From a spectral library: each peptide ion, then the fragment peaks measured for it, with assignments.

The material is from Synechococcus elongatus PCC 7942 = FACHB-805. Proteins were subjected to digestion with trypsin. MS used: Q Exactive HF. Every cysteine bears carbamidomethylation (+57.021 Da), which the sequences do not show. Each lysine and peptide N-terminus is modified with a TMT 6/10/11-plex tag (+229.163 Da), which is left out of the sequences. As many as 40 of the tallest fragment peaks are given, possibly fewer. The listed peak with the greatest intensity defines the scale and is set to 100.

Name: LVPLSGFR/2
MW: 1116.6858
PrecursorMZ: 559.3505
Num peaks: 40
110.0717 12
112.0874 9 imm. R-NH3
115.0870 9
116.0710 9
120.0811 50 imm. F
132.0658 8
142.0865 9
158.0926 24 y(1)-NH3
175.1191 63 y(1)
183.1494 10
188.1598 9
189.1406 8
217.1184 10
230.1703 100 intact tag
248.1809 13
287.0875 7
315.2594 23 a(1)
343.2543 52 b(1)
376.2757 12
377.2385 18
414.3278 10 a(2)
442.3227 51 b(2)
449.2144 7 y(4)-NH3
472.8183 13
503.2851 8
573.3605 10
605.2800 8
644.3969 30
652.4593 7 b(4)
659.3520 11 y(6)-NH3
676.3777 33 y(6)
718.3646 8
757.4809 13
775.4465 14 y(7)
796.5125 8 b(6)
888.5305 8
959.5673 15
960.5670 32
962.5764 17
963.5768 18
Conf.: 99%